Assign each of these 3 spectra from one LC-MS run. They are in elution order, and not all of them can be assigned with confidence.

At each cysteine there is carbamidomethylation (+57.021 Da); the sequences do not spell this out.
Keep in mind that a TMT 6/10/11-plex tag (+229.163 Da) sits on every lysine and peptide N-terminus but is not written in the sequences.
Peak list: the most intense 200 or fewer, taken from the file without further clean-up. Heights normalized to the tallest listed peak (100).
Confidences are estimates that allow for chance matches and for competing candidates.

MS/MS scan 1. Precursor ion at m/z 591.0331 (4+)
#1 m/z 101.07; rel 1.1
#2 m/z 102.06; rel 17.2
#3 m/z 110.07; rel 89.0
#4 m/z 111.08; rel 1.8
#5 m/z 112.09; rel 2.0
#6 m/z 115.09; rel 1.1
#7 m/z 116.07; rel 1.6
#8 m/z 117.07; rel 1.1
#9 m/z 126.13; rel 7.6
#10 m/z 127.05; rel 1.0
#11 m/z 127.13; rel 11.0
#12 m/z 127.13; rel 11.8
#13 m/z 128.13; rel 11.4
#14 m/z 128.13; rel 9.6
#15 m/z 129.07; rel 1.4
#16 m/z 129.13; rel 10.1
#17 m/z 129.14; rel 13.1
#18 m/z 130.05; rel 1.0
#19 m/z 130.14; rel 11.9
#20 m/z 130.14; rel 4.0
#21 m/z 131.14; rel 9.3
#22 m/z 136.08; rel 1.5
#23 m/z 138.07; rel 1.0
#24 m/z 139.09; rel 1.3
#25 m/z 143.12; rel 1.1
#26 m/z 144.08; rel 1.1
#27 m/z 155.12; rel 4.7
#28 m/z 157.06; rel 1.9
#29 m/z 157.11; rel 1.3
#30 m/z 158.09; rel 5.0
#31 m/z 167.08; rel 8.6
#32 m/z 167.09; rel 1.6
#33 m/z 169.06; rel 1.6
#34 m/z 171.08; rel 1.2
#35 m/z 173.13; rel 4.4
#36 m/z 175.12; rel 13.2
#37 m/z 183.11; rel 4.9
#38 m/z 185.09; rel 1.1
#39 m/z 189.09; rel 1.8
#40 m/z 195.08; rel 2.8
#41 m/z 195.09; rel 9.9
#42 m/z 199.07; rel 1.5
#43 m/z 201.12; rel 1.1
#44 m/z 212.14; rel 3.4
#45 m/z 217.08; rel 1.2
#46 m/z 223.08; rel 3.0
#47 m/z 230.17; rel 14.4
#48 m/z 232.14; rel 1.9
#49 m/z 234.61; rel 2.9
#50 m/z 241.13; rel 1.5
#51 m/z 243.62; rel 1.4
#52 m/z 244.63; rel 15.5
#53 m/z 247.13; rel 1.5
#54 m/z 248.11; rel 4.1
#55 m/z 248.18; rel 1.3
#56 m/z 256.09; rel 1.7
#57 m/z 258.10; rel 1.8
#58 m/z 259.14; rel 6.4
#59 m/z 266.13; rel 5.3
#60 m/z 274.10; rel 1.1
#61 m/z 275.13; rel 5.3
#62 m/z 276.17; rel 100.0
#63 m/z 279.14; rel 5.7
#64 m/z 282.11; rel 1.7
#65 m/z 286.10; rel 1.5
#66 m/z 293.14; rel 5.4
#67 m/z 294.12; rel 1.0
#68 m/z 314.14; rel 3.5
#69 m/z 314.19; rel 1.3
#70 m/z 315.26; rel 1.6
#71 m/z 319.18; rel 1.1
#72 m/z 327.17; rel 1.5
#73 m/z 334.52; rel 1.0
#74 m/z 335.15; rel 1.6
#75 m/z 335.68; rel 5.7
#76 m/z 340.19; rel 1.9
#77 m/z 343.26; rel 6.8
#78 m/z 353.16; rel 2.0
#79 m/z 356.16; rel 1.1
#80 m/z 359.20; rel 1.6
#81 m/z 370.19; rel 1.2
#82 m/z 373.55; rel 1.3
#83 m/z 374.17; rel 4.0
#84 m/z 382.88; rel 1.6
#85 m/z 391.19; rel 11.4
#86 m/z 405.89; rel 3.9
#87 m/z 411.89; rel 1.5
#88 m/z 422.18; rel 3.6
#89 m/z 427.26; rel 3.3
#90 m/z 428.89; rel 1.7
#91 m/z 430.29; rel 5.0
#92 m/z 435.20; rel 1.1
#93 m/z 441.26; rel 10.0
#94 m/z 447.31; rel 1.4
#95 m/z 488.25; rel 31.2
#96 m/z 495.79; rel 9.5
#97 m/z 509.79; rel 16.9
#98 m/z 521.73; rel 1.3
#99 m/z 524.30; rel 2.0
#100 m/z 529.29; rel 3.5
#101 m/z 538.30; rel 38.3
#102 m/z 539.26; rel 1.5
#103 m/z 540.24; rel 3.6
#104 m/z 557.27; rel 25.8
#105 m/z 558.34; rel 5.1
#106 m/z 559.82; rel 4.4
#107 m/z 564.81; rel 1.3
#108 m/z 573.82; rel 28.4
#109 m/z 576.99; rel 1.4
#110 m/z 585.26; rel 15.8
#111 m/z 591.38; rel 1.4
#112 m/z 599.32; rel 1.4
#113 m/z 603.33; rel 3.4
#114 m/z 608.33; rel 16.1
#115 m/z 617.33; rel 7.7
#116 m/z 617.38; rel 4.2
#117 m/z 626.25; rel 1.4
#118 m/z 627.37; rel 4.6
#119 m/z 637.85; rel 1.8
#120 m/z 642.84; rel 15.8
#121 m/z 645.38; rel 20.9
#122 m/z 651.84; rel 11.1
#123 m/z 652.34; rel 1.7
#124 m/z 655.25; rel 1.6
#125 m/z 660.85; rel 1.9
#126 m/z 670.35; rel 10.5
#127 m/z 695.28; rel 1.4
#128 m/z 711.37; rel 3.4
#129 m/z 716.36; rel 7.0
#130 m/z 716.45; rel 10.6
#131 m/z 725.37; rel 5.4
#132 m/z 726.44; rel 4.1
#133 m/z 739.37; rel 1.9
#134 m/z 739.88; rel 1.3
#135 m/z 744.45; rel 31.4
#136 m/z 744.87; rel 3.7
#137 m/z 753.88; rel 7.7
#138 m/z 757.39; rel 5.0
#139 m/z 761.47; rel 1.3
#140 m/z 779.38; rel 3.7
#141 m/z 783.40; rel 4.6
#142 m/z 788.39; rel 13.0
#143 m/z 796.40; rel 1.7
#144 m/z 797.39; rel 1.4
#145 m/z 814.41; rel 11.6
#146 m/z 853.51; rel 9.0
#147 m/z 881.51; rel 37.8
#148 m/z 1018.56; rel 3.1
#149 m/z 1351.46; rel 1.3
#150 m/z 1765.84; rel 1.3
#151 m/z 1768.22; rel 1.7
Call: LSQSVHHGASSEGSLS(+79.97)PDTR
Chance of being right: 99%
Modified residues: phosphorylation on S16; Chemical formula: C91[13C]4H155N29[15N]O38P; Theoretical neutral mass: 2360.0961 Da; Stretches of unproven order: S14-L15
Fragment assignments: 101.07 (immonium Q); 102.06 (immonium E); 110.07 (immonium H); 111.08 (immonium H isotope); 112.09 (immonium R-NH3); 126.13 (tag reporter); 127.13 (tag reporter); 127.13 (tag reporter); 128.13 (tag reporter); 128.13 (tag reporter); 129.07 (int GA); 129.13 (tag reporter); 129.14 (tag reporter); 130.14 (tag reporter); 130.14 (tag reporter); 131.14 (tag reporter); 157.11 (y1-H2O); 158.09 (y1-NH3); 167.09 (int HG-CO); 173.13 (int SL-CO); 175.12 (y1); 183.11 (int SL-H2O); 189.09 (int SE-CO); 195.09 (int HG); 199.07 (int SE-H2O); 201.12 (int SL); 217.08 (int SE); 230.17 (intact tag); 244.63 (y4(2+)); 247.13 (int HH-CO); 256.09 (int SEG-H2O); 259.14 (y2-NH3); 266.13 (int HGA); 274.10 (int SEG); 275.13 (int HH); 276.17 (y2); 279.14 (y5-H3PO4(2+)); 314.14 (int PDT); 315.26 (a1); 335.68 (y6-H3PO4(2+)); 340.19 (b7(3+)); 343.26 (b1); 353.16 (int HGAS); 359.20 (b8(3+)); 374.17 (y3-NH3); 382.88 (b9(3+)); 391.19 (y3); 411.89 (b10(3+)); 430.29 (b2); 441.26 (b6(2+)); 488.25 (y4); 509.79 (b7(2+)); 529.29 (b8-H2O(2+)); 538.30 (b8(2+)); 557.27 (y5-H3PO4); 558.34 (b3); 564.81 (b9-H2O(2+)); 573.82 (b9(2+)); 608.33 (b10-H2O(2+)); 617.33 (b10(2+)); 617.38 (a4); 627.37 (b4-H2O); 645.38 (b4); 651.84 (b11-H2O(2+)); 652.34 (b11-H2O(2+) isotope); 655.25 (y5); 660.85 (b11(2+)); 670.35 (y6-H3PO4); 716.36 (b12-H2O(2+)); 716.45 (a5); 725.37 (b12(2+)); 726.44 (b5-H2O); 744.45 (b5); 744.87 (b13-H2O(2+)); 753.88 (b13(2+)); 757.39 (y7-H3PO4); 788.39 (b14-H2O(2+)); 814.41 (y8-H3PO4); 853.51 (a6); 881.51 (b6); 1018.56 (b7)

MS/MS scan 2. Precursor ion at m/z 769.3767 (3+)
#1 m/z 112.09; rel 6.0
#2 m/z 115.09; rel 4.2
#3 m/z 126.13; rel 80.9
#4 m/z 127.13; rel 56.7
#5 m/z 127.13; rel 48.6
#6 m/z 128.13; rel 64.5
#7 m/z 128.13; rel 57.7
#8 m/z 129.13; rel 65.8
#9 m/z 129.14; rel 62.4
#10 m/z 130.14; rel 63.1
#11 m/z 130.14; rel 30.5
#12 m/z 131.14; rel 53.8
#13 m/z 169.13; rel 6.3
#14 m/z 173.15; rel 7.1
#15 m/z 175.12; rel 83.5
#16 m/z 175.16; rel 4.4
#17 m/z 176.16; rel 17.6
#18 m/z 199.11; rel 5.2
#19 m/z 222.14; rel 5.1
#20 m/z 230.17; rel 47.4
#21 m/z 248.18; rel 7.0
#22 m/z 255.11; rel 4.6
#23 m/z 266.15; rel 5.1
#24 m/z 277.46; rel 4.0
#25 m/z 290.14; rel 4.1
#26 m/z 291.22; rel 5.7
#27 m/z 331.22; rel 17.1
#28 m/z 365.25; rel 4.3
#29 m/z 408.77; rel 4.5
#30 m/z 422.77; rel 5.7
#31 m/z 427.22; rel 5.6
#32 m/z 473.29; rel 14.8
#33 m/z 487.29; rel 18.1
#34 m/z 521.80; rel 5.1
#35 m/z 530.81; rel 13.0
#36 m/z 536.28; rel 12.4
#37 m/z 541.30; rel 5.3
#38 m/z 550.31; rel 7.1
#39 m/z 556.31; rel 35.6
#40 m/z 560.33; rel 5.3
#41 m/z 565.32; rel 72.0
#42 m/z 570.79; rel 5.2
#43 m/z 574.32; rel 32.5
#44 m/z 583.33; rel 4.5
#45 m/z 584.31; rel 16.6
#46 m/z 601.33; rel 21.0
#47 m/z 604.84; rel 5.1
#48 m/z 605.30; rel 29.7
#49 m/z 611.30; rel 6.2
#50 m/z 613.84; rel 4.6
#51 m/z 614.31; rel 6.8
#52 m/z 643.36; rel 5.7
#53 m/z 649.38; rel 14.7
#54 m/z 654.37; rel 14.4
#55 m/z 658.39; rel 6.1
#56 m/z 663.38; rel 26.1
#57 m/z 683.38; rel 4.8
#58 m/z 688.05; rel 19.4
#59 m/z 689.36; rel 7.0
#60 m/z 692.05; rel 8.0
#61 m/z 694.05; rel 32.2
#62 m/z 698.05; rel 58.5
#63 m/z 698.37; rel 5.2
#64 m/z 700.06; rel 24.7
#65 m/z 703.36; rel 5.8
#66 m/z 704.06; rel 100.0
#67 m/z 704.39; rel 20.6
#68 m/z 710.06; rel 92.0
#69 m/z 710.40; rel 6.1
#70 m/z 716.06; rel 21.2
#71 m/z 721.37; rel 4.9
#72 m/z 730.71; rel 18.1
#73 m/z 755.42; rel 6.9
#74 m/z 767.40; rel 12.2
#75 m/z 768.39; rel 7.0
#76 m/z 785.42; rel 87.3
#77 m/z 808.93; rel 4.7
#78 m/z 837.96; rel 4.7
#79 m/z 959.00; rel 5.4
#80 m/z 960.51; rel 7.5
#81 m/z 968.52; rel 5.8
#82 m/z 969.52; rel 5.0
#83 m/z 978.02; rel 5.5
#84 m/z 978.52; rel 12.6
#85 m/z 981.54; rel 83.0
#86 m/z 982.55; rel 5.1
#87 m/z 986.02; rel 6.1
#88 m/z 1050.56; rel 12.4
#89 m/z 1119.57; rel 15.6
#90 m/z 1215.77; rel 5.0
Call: TS(+79.97)SKESS(+79.97)PVPSPTLDR
Chance of being right: 55%
Not ruled out: TSS(+79.97)KESS(+79.97)PVPSPTLDR (confidence 35%)
Too few site-determining ions to place the modification firmly.
Fragment assignments (top candidate): 112.09 (immonium R-NH3); 126.13 (tag reporter); 127.13 (tag reporter); 127.13 (tag reporter); 128.13 (tag reporter); 128.13 (tag reporter); 129.13 (tag reporter); 129.14 (tag reporter); 130.14 (tag reporter); 130.14 (tag reporter); 131.14 (tag reporter); 175.12 (y1); 230.17 (intact tag); 290.14 (y2); 331.22 (b1); 422.77 (b4-H3PO4(2+)); 427.22 (int PTLD); 487.29 (b5-H3PO4(2+)); 530.81 (b6-H3PO4(2+)); 536.28 (b5(2+)); 570.79 (b6-H2O(2+)); 584.31 (y5-NH3); 601.33 (y5); 611.30 (int PSPTLD); 614.31 (b7-H3PO4(2+)); 767.40 (y7-H2O); 785.42 (y7); 981.54 (y9); 982.55 (y9 isotope); 1050.56 (y10-H3PO4)

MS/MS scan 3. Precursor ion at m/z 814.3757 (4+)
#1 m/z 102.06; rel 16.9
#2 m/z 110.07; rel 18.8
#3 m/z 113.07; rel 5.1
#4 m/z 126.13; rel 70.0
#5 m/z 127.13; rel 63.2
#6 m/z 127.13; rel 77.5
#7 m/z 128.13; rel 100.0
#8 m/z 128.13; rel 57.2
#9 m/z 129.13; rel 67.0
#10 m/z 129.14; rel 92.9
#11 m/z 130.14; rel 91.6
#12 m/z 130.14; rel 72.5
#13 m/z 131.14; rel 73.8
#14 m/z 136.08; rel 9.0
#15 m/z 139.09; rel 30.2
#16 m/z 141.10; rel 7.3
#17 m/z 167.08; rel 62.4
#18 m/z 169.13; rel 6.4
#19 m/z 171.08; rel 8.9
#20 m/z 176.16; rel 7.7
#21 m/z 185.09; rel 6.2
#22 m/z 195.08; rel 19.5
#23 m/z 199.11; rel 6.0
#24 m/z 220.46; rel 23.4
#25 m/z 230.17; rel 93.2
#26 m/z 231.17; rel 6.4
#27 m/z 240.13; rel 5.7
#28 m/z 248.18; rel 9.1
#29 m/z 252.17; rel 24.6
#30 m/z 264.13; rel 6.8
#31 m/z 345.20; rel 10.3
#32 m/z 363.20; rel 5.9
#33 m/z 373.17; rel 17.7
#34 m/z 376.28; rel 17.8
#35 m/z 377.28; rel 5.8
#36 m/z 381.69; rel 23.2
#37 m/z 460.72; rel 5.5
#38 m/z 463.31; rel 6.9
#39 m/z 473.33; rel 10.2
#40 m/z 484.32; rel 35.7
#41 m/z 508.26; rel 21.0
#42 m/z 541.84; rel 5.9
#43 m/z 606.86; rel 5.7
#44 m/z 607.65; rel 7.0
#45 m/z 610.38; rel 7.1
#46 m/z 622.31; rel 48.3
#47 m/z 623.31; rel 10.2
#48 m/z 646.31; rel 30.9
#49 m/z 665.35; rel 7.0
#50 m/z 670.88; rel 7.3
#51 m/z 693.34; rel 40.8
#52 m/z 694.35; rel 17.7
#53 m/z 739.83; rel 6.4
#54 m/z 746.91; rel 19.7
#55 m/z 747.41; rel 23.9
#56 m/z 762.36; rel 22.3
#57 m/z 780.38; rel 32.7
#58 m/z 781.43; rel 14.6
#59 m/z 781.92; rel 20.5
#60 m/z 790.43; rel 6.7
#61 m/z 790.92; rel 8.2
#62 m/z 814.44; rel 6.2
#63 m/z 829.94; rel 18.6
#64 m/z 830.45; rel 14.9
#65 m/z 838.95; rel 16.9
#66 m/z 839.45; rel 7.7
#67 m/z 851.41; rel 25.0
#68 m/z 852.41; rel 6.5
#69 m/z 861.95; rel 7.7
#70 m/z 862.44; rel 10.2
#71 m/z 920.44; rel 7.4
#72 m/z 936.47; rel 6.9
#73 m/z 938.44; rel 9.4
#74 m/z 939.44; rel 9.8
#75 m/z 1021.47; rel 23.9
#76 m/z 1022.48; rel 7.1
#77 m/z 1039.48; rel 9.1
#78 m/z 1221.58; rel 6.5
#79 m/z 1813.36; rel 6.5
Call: DYNASASTIS(+79.97)PPS(+79.97)SM(+15.99)EEDKFSK
Chance of being right: 45%
Not ruled out: DYNASASTIS(+79.97)PPSS(+79.97)M(+15.99)EEDKFSK (confidence 40%); DYNASASTISPPS(+79.97)S(+79.97)M(+15.99)EEDKFSK (confidence 5%)
Too few site-determining ions to place the modification firmly.
Fragment assignments (top candidate): 102.06 (immonium E); 126.13 (tag reporter); 127.13 (tag reporter); 127.13 (tag reporter); 128.13 (tag reporter); 128.13 (tag reporter); 129.13 (tag reporter); 129.14 (tag reporter); 130.14 (tag reporter); 130.14 (tag reporter); 131.14 (tag reporter); 136.08 (immonium Y); 230.17 (intact tag); 231.17 (intact tag isotope); 345.20 (b1); 376.28 (y1); 377.28 (y1 isotope); 463.31 (y2); 484.32 (y4(2+)); 508.26 (b2); 541.84 (y5(2+)); 610.38 (y3); 622.31 (b3); 623.31 (b3 isotope); 665.35 (a4); 670.88 (y7(2+)); 693.34 (b4); 694.35 (b4 isotope); 762.36 (b5-H2O); 780.38 (b5); 851.41 (b6); 852.41 (b6 isotope); 920.44 (b7-H2O); 938.44 (b7); 939.44 (b7 isotope); 1021.47 (b8-H2O); 1022.48 (b8-H2O isotope); 1039.48 (b8)

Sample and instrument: The origin of the sample is Mus musculus. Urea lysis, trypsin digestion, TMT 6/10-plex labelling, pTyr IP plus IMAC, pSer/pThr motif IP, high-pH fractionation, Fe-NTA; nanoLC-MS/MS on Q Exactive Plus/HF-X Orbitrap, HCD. Recorded for this sample: method: TMT labelled, phosphopeptide enrichment, LC-MS/MS. The peptides come from proteins digested with trypsin. Acquired with HCD fragmentation.